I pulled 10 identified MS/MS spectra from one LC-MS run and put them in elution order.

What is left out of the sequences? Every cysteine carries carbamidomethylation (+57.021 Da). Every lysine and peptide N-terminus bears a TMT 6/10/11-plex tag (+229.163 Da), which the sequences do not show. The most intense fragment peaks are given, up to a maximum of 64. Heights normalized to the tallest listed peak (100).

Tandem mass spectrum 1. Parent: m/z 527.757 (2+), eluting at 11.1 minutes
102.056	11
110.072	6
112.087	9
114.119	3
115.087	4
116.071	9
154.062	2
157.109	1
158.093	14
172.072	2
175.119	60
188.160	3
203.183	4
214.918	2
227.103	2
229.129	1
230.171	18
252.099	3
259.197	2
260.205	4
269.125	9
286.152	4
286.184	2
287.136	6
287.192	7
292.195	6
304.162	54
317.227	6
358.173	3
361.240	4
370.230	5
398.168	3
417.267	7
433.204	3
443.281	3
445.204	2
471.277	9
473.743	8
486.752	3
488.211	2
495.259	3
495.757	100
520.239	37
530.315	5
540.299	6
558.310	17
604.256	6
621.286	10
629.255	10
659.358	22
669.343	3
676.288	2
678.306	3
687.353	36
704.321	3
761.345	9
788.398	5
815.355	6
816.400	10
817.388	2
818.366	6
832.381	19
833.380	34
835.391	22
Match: GM[+15.9949]TSEER
How sure: very high
Runners-up: none found
PTMs: oxidation on M2
Monoisotopic mass: 1053.4964 Da
Bond coverage: 6 of 6
Neutral mass: 1053.499 Da
Order taken from the database: none
Peak assignments: 495.757 parent-CH4SO^2, 175.119 y1, 304.162 y2, 520.239 y4, 687.353 b5-CH4SO, 230.171 cleaved tag, 558.310 b4-CH4SO, 158.093 y1-NH3, 102.056 imm(E), 621.286 y5, 816.400 b6-CH4SO, 112.087 imm(R-NH3), 471.277 b3-CH4SO, 287.192 b1, 287.136 y2-NH3, 604.256 y5-NH3, 370.230 b2-CH4SO, 286.152 y2-H2O, 704.321 y6-CH4SO, 433.204 y3, 259.197 a1, 157.109 y1-H2O

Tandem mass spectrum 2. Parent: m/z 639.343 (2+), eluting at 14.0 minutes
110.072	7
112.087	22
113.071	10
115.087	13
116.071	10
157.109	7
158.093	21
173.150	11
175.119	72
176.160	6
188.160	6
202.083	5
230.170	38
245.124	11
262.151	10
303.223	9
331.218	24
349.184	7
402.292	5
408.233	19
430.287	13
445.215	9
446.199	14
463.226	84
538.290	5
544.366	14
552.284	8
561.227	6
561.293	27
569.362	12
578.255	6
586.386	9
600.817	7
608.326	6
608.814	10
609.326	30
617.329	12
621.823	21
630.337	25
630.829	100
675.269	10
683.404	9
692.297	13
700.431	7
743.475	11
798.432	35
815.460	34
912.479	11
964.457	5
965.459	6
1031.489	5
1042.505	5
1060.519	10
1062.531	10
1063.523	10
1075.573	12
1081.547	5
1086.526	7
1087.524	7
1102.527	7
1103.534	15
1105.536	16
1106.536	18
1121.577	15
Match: TVRNDNSSR
How sure: very high
Runners-up: none found
PTMs: only the fixed ones
Monoisotopic mass: 1276.6687 Da
Bond coverage: 8 of 8
Neutral mass: 1276.671 Da
Order taken from the database: none
Peak assignments: 630.829 parent-NH3^2, 463.226 y4, 175.119 y1, 230.170 cleaved tag, 798.432 b5-NH3, 815.460 b5, 630.337 parent-H2O^2, 331.218 b1, 112.087 imm(R-NH3), 158.093 y1-NH3, 408.233 b5^2, 446.199 y4-NH3, 430.287 b2, 692.297 y6, 569.362 b3-NH3, 245.124 y2-NH3, 912.479 b6-NH3, 675.269 y6-NH3, 262.151 y2, 445.215 y4-H2O, 586.386 b3, 683.404 b4-NH3, 303.223 a1, 552.284 b8^2, 700.431 b4, 349.184 y3, 157.109 y1-H2O, 578.255 y5, 561.227 y5-NH3, 402.292 a2, 202.083 internal NS

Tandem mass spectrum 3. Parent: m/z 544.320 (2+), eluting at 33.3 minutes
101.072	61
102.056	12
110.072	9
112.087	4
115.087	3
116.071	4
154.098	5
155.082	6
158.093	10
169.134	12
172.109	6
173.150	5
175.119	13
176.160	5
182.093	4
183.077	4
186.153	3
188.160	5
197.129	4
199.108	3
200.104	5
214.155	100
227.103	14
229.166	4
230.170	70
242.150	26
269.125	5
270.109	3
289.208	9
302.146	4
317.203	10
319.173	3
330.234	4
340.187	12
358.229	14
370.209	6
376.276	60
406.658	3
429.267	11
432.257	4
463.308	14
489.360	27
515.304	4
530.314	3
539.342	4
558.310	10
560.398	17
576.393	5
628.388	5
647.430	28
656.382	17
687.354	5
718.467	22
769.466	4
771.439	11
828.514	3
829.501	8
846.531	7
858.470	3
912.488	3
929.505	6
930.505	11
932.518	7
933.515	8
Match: SPEIISGR
How sure: high
Runners-up: none found
PTMs: only the fixed ones
Monoisotopic mass: 1086.6236 Da
Bond coverage: 4 of 7
Neutral mass: 1086.625 Da
Order taken from the database: P2-I4, S6-G7
Peak assignments: 230.170 cleaved tag, 656.382 b4, 175.119 y1, 102.056 imm(E), 771.439 y7, 317.203 b1, 158.093 y1-NH3, 289.208 a1, 628.388 a4, 112.087 imm(R-NH3), 302.146 y3-NH3, 769.466 b5, 515.304 a3, 432.257 y4, 319.173 y3

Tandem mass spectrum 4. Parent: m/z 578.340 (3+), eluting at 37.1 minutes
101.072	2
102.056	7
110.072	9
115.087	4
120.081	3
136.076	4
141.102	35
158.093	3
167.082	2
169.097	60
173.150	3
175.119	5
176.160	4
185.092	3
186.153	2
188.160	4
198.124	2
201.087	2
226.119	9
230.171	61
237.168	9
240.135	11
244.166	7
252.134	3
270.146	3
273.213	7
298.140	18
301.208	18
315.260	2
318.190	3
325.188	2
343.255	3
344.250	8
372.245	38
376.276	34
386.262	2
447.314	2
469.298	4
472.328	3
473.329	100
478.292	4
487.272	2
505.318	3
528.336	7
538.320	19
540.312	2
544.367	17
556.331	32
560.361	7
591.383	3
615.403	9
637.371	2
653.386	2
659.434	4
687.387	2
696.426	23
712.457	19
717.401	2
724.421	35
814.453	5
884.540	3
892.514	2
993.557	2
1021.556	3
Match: AAPSPAPAEPAAPK
How sure: very high
Runners-up: none found
PTMs: only the fixed ones
Monoisotopic mass: 1731.9925 Da
Bond coverage: 12 of 13
Neutral mass: 1731.998 Da
Order taken from the database: P7-A8
Peak assignments: 473.329 y2, 230.171 cleaved tag, 169.097 internal AP, 372.245 b2, 724.421 b6, 141.102 internal AP-CO, 376.276 y1, 556.331 b4, 696.426 a6, 712.457 y5, 538.320 b4-H2O, 301.208 b1, 298.140 internal PAE, 544.367 y3, 240.135 internal APA, 615.403 y4, 237.168 y2^2, 344.250 a2, 273.213 a1, 528.336 a4, 102.056 imm(E), 469.298 b3, 185.092 internal PS, 1021.556 b9, 167.082 internal PS-H2O, 892.514 b8, 201.087 internal AE, 993.557 a9, 653.386 b5

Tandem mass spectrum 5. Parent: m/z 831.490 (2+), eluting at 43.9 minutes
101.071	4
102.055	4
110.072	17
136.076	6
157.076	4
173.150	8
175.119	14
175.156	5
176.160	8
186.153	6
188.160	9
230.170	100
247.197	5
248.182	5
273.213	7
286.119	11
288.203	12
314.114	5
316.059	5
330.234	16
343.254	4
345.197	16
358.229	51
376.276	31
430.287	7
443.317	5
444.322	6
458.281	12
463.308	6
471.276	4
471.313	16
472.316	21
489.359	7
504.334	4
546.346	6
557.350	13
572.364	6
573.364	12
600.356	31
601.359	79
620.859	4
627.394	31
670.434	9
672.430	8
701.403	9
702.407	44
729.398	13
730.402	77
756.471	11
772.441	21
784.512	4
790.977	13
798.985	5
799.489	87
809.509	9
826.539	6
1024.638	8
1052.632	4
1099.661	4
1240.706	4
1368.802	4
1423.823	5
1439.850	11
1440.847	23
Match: DIVLRPEM[+15.9949]SK
How sure: high
Runners-up: none found
PTMs: oxidation on M8
Monoisotopic mass: 1660.9588 Da
Bond coverage: 8 of 9
Neutral mass: 1660.965 Da
Order taken from the database: P6-E7
Peak assignments: 230.170 cleaved tag, 799.489 parent-CH4SO^2, 376.276 y1, 772.441 y5-CH4SO, 345.197 b1, 557.350 b3, 458.281 b2, 670.434 b4, 809.509 b5-NH3, 1024.638 a7, 430.287 a2, 463.308 y2, 546.346 y3-CH4SO, 826.539 b5, 1052.632 b7, 102.055 imm(E)

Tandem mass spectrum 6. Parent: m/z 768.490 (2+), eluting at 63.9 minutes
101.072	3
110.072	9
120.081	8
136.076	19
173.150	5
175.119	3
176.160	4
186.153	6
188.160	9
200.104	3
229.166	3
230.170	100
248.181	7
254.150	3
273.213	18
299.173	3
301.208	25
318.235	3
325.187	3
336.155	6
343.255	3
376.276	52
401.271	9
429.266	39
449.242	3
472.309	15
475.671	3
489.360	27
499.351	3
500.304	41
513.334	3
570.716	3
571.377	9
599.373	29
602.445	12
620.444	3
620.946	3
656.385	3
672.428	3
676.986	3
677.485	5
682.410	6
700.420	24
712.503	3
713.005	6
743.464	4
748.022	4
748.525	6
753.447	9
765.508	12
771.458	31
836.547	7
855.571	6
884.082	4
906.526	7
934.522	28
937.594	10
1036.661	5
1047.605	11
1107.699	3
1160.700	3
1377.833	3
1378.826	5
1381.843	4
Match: AQAVTAYIIK
How sure: high
Runners-up: none found
PTMs: only the fixed ones
Monoisotopic mass: 1534.9489 Da
Bond coverage: 9 of 9
Neutral mass: 1534.965 Da
Order taken from the database: none
Peak assignments: 230.170 cleaved tag, 376.276 y1, 500.304 b3, 429.266 b2, 771.458 b6, 599.373 b4, 934.522 b7, 489.360 y2, 301.208 b1, 700.420 b5, 136.076 imm(Y), 273.213 a1, 472.309 a3, 602.445 y3, 765.508 y4, 1047.605 b8, 937.594 y6, 401.271 a2, 571.377 a4, 753.447 b6-H2O, 836.547 y5, 906.526 a7, 682.410 b5-H2O, 336.155 internal TAY, 1036.661 y7, 743.464 a6, 1107.699 y8, 1160.700 b9, 200.104 internal QA, 299.173 internal QAV, 101.072 imm(Q), 672.428 a5, 449.242 internal TAYI

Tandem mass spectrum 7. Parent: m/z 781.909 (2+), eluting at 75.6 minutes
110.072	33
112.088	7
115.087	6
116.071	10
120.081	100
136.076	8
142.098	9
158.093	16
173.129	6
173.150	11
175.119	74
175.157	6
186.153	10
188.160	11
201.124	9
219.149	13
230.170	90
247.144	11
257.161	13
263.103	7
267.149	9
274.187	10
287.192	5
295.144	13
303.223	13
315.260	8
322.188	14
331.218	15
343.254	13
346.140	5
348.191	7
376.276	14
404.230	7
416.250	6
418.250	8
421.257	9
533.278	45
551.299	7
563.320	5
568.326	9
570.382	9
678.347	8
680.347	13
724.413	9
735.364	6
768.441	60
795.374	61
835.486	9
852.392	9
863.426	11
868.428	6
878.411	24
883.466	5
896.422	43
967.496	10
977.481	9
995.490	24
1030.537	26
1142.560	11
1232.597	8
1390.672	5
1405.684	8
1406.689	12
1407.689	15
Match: TSDFDTVFFVR
How sure: very high
Runners-up: none found
PTMs: only the fixed ones
Monoisotopic mass: 1561.7979 Da
Bond coverage: 10 of 10
Neutral mass: 1561.803 Da
Order taken from the database: none
Peak assignments: 120.081 imm(F), 230.170 cleaved tag, 175.119 y1, 795.374 b5, 768.441 y6, 533.278 b3, 896.422 b6, 1030.537 y8, 878.411 b6-H2O, 995.490 b7, 158.093 y1-NH3, 331.218 b1, 257.161 y2-NH3, 680.347 b4, 219.149 internal VF-CO, 303.223 a1, 295.144 internal FF, 1142.560 b8, 247.144 internal VF, 967.496 a7, 274.187 y2, 267.149 internal FF-CO, 421.257 y3, 977.481 b7-H2O, 568.326 y4, 201.124 internal TV, 418.250 b2, 1232.597 y10, 112.088 imm(R-NH3), 348.191 internal TVF, 263.103 internal DF, 404.230 y3-NH3, 551.299 y4-NH3, 173.129 internal TV-CO, 868.428 a6, 883.466 y7

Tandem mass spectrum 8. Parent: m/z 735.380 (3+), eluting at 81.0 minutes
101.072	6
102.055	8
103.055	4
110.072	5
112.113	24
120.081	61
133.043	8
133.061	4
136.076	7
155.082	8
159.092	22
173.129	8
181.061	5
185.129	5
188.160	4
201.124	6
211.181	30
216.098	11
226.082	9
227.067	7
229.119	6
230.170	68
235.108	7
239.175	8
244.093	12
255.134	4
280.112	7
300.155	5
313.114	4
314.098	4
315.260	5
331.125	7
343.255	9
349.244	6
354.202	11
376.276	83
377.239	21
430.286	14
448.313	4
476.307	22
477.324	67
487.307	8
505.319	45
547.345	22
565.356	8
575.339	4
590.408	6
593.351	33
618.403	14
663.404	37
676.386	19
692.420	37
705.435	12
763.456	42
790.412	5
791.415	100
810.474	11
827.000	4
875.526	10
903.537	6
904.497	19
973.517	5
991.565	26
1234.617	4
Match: FVAEDLSQDCFWTK
How sure: very high
Runners-up: none found
PTMs: only the fixed ones
Monoisotopic mass: 2203.1025 Da
Bond coverage: 11 of 13
Neutral mass: 2203.118 Da
Order taken from the database: S7-D9
Peak assignments: 791.415 b5, 376.276 y1, 230.170 cleaved tag, 477.324 y2, 120.081 imm(F), 663.404 y3, 476.307 b2, 547.345 b3, 159.092 imm(W), 377.239 b1, 904.497 b6, 676.386 b4, 244.093 internal QD, 810.474 y4, 216.098 internal SQ, 133.043 imm(C(cam)), 173.129 internal LS-CO, 102.055 imm(E), 331.125 internal SQD, 201.124 internal LS, 101.072 imm(Q), 349.244 a1, 229.119 internal DL, 973.517 b7-H2O, 300.155 internal VAE, 313.114 internal SQD-H2O, 1234.617 b9, 448.313 a2

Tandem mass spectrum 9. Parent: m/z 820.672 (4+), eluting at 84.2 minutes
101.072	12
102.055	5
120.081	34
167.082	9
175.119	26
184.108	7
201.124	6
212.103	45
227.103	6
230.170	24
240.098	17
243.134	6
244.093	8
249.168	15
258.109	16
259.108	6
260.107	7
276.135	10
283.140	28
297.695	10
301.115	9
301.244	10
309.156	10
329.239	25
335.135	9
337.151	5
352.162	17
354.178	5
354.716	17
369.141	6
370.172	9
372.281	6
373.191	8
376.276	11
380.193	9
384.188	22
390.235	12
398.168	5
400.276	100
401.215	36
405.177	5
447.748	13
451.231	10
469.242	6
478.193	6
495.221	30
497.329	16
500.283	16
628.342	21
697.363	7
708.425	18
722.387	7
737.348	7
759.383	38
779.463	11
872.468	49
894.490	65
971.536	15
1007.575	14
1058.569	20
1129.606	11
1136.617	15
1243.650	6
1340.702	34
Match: VAPPNADLEQEFQDGVPNASVIMQVPER
How sure: very high
Runners-up: none found
PTMs: only the fixed ones
Monoisotopic mass: 3278.6444 Da
Bond coverage: 19 of 27
Neutral mass: 3278.659 Da
Order taken from the database: P4-N5, Q10-V16, P26-E27
Peak assignments: 400.276 b2, 894.490 b7, 872.468 y7, 212.103 internal PN, 759.383 y6, 401.215 y3, 1340.702 y12, 120.081 imm(F), 495.221 internal PPNAD, 283.140 internal PNA, 175.119 y1, 329.239 b1, 230.170 cleaved tag, 384.188 y3-NH3, 628.342 y5, 1058.569 y9, 708.425 b5, 240.098 internal EQ-H2O, 500.283 y4, 258.109 internal EQ, 497.329 b3, 1136.617 b9, 971.536 y8, 1007.575 b8, 101.072 imm(Q), 1129.606 y10, 779.463 b6, 309.156 internal PPN, 301.244 a1, 276.135 internal FQ, 380.193 y6^2, 301.115 internal NAD, 370.172 internal PNAS, 373.191 internal IMQ, 244.093 internal QD, 184.108 internal PN-CO, 260.107 internal MQ, 227.103 internal PE, 1243.650 y11, 372.281 a2, 469.242 internal PNASV, 243.134 internal LE, 398.168 internal PNAD, 102.055 imm(E), 405.177 internal QEF

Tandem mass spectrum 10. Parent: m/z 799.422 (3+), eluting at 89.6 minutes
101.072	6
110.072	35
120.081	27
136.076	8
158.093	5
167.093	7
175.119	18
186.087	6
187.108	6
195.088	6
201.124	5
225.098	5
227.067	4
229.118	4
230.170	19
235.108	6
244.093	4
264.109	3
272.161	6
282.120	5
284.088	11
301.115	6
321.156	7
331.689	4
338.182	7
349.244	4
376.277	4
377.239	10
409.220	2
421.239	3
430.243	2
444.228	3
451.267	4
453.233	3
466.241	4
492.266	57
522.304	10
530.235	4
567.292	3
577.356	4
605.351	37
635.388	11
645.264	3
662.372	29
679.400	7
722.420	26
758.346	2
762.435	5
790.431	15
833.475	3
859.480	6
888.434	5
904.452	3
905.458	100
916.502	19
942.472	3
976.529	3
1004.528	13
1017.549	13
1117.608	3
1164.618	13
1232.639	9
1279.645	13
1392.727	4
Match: FDLGQDVIDFTGHSLALYR
How sure: very high
Runners-up: none found
PTMs: only the fixed ones
Monoisotopic mass: 2395.2375 Da
Bond coverage: 18 of 18
Neutral mass: 2395.244 Da
Order taken from the database: none
Peak assignments: 905.458 b6, 492.266 b2, 605.351 b3, 110.072 imm(H), 662.372 b4, 120.081 imm(F), 722.420 y6, 916.502 y8, 230.170 cleaved tag, 175.119 y1, 790.431 b5, 1004.528 b7, 1017.549 y9, 1164.618 y10, 1279.645 y11, 635.388 y5, 522.304 y4, 377.239 b1, 1232.639 b9, 136.076 imm(Y), 321.156 y2-NH3, 167.093 internal GH-CO, 338.182 y2, 859.480 y7, 272.161 internal SLA, 195.088 internal GH, 301.115 internal GQD, 186.087 internal GQ, 101.072 imm(Q), 201.124 internal SL, 282.120 internal GHS, 888.434 b6-NH3, 225.098 internal HS, 762.435 a5, 158.093 y1-NH3, 451.267 y3, 577.356 a3, 1392.727 y12, 244.093 internal QD, 229.118 internal DL, 349.244 a1, 976.529 a7, 421.239 y7-H2O^2, 1117.608 b8, 264.109 internal GHS-H2O, 430.243 y7^2, 409.220 internal HSLA

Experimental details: Source species: Mus musculus. Proteomics of mouse muscle with chronic mTORC1 stimulation through muscle-specific Tsc1 deletion, with or without PKB/Akt stimulation, compared with controls. The study tests how mTORC1 drives ubiquitin-proteasome system stimulation and muscle atrophy. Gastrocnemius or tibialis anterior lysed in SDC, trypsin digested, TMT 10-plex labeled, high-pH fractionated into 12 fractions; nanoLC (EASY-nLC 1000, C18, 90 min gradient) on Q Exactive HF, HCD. Digestion of the proteins employed trypsin. Instrument = Q Exactive HF.